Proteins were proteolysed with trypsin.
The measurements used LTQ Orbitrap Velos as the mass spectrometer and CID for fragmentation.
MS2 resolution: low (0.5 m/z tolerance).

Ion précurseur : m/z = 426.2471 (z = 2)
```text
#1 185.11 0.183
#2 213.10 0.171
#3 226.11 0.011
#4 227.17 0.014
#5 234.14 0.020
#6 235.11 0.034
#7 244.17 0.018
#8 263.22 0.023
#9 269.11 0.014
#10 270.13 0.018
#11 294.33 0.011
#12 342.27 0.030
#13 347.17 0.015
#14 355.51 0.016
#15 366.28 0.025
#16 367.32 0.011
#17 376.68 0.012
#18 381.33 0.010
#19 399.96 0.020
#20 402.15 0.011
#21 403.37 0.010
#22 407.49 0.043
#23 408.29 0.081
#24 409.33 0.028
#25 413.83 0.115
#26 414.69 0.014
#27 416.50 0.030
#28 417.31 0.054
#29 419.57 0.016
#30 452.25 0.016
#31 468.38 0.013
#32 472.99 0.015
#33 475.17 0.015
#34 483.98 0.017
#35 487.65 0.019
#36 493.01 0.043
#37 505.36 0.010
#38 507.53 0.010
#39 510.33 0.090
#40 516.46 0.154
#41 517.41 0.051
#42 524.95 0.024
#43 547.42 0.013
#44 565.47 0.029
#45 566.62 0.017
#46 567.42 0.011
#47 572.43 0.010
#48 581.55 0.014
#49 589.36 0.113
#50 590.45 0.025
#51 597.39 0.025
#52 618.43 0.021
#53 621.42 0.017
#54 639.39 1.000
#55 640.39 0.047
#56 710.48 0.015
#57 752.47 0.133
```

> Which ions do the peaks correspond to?
234.14 → y2 +SK
510.33 → y4 +YL
639.39 → y5 +E
752.47 → y6 +L
213.10 → b2 +VL
342.27 → b3 +E
618.43 → b5 +YL
185.11 → a2
417.31 → precursor-H2O^2+
640.39 → y5 M+1

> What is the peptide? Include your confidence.
1. VLEYLSK - secure

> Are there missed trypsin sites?
Missed cleavages: none.

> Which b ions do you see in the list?
b2, b3 and b5.

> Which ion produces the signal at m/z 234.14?
Peak m/z 234.14 -> y2: the last 2 residues (SK), charge 1+.

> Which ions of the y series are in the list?
y2, y4, y5 and y6.